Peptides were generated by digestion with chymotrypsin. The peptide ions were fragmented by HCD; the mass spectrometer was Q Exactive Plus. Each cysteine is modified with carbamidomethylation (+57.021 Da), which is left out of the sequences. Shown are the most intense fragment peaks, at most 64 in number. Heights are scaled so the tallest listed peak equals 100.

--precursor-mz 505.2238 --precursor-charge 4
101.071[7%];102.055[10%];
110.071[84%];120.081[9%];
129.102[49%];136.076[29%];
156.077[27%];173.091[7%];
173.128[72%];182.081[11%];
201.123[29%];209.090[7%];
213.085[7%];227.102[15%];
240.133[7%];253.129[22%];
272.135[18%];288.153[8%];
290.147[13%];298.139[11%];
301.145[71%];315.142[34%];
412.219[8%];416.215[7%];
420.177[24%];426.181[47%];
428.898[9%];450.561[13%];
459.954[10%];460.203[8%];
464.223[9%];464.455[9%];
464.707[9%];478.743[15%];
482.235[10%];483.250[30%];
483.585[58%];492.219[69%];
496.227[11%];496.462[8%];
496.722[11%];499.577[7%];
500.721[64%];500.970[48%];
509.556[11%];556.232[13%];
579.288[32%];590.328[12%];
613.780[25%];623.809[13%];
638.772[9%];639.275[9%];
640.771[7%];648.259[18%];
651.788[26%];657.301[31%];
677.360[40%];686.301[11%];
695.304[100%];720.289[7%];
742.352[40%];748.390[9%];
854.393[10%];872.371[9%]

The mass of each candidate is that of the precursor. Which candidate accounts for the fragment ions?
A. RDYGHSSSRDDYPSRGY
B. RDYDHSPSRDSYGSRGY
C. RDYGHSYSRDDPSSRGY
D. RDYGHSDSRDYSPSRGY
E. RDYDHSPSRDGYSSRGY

Answer: A

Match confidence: 99%
Interpreted peaks:
y1 182.081
y4 482.235
y5 579.288
y5 2+ 290.147
y6 742.352
y11 2+ 651.788
y12 2+ 695.304
y13 3+ 509.556
b2 272.135
b4 492.219
b5 2+ 315.142
b11 2+ 638.772
b11 3+ 426.181
y4-H2O 464.223
y12-H2O 2+ 686.301
b8-H2O 872.371
precursor-H2O 4+ 500.721
precursor-NH3 4+ 500.970
H immonium 110.071
Y immonium 136.076
b11 2+ isotope 639.275